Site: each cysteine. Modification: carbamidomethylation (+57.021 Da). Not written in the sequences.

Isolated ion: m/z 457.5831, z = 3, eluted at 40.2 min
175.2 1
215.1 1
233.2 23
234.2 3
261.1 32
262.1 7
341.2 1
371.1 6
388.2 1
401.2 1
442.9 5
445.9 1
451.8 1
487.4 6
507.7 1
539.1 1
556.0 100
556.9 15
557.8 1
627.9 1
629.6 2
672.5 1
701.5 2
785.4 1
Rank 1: IFPVNNFAGVHR
Confidence: confident
Molecular formula: C64H95N19O15
Calculated monoisotopic mass: 1369.7255 Da
Intensity explained: 75%
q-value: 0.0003
Protein: Alpha-ketoglutarate decarboxylase (kgd, U1F1W3)
Position in protein: 457-468
Taxon: Cutibacterium granulosum
Precursor neutral mass: 1369.727 Da
Matched peaks:
233.2,a2
261.1,b2
371.1,y10+++
556.0,y10++
629.6,y11++

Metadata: The material is from Cutibacterium granulosum DSM 20700. The digest was prepared with trypsin. The spectra come from Orbitrap Fusion Lumos, and fragmentation was by CID. Low-resolution MS/MS; allow 0.5 m/z on fragment masses.